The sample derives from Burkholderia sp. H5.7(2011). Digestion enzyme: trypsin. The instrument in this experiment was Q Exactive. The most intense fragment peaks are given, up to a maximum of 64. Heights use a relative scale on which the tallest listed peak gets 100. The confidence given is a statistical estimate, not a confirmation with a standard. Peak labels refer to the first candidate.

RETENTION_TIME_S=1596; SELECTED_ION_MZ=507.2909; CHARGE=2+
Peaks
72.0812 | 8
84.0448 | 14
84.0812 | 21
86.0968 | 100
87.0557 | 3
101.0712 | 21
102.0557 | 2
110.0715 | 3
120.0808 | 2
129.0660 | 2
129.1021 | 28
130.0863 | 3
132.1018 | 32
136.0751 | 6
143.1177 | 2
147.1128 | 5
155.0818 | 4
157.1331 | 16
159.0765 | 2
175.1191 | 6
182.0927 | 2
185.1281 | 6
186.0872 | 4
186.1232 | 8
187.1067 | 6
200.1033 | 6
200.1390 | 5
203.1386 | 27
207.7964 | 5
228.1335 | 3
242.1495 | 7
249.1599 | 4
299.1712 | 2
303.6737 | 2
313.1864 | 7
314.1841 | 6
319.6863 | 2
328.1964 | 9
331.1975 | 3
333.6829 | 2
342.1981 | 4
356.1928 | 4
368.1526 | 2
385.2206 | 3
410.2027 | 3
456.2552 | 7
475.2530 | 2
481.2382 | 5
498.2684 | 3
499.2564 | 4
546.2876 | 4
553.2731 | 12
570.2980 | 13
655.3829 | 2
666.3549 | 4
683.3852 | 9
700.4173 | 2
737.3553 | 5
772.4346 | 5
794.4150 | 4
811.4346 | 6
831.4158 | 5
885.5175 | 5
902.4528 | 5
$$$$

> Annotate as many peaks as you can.
84.04: immonium Q-NH3 | 84.08: immonium K-NH3 | 86.10: immonium L/I | 87.06: immonium N | 101.07: immonium Q | 132.10: y1 | 185.13: y2-H2O | 186.09: AN internal | 186.12: b2 | 200.10: QA internal | 200.14: NI-CO internal | 203.14: y2 | 228.13: NI internal | 242.15: IQ internal | 299.17: ANI internal | 313.19: y3-H2O | 314.18: b3 | 328.20: KQA internal | 331.20: y3 | 333.68: b7-NH3++ | 342.20: b7++ | 356.19: NIQ internal | 385.22: b4 | 456.26: b5 | 553.27: b6-NH3 | 570.30: b6 | 666.35: b7-NH3 | 683.39: b7 | 794.42: b8-NH3 | 811.43: b8

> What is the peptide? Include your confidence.
  GKQAANIQAI | secure

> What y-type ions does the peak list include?
y1, y2 and y3.

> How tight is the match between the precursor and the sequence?
Expected m/z 507.2905; deviation +0.7 ppm.